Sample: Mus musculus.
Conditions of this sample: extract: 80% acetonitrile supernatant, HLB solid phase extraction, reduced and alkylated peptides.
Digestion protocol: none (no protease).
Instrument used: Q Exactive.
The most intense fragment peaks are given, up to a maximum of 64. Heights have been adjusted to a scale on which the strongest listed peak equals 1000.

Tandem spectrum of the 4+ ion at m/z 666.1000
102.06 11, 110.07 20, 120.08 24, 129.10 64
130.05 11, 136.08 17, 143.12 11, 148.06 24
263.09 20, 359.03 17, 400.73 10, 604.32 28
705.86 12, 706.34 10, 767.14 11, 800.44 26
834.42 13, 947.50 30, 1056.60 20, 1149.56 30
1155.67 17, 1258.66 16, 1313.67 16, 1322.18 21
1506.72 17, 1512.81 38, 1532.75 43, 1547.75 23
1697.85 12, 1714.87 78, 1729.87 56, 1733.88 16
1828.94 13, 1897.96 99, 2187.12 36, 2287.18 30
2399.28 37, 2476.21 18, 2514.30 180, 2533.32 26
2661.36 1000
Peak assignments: {"y1": 148.06, "y2": 263.09, "y7": 834.42, "y8": 947.50, "y10": 1149.56, "y13": 1506.72, "y15": 1733.88, "b5": 604.32, "b7": 800.44, "b7 2+": 400.73, "b9": 1056.60, "b10": 1155.67, "b13": 1512.81, "b15": 1714.87, "b21": 2399.28, "b22": 2514.30, "y1-H2O": 130.05, "b15-NH3": 1697.85, "precursor": 2661.36, "immonium E": 102.06}
Peptide: RSTMKPVQKVLEDSDLKKSDIDE
Conf.: near certain
Chemical formula: C112H193N31O41S; Monoisotopic mass: 2660.3691 Da; Bond coverage: 10 of 22; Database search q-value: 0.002; Organism: Mus musculus